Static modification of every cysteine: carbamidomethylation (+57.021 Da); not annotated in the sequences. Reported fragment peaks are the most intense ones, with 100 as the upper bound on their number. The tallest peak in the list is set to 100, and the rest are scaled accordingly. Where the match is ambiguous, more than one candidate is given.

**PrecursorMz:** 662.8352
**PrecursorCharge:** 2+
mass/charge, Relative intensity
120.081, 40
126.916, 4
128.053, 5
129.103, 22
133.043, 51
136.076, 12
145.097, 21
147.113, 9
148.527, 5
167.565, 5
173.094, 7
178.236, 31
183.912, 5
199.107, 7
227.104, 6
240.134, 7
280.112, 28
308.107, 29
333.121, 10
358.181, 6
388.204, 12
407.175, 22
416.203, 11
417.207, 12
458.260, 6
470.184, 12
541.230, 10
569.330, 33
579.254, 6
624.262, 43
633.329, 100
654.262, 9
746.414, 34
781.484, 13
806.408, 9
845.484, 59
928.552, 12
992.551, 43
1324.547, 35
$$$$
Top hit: TACFVLPM(+15.99)LEK
Confidence in the match: almost certain
Molecular formula: C59H97N13O17S2 | Theoretical neutral mass: 1323.6567 Da | Mass error: -0.6 ppm | Matched intensity: 69% | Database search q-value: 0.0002 | Protein: RNA helicase (LOC113500580, A0A7E5W9R2) | Residues: 88-98 | Order not fixed by the main ion series: T1-A2, P7-E10
Peak labels: y1 = 147.113; y5 = 633.329; y6 = 746.414; y7 = 845.484; y8 = 992.551; b2 = 173.094; b3 = 333.121; b5 = 579.254; y1-H2O = 129.103; y5-CH4SO = 569.330; y7-CH4SO = 781.484; y8-CH4SO = 928.552; a2 = 145.097; int. CF-CO = 280.112; int. CF = 308.107; int. LPM(+15.99) = 358.181; int. CFV = 407.175; immonium F = 120.081; immonium C(cam) = 133.043

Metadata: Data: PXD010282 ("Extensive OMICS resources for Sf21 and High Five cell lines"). Organisms in this study: Spodoptera frugiperda and Trichoplusia ni. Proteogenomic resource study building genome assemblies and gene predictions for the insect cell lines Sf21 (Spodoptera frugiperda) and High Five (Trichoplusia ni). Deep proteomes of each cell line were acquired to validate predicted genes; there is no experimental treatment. Recorded for this sample: strain: High Five; material: cells; extract: tryptic peptides, high pH reversed-phase prefractionated; method: MaxQuant Andromeda peak list, HCD FTMS. The digestion used trypsin. Charge deconvolution was applied to those fragments whose charge was readable.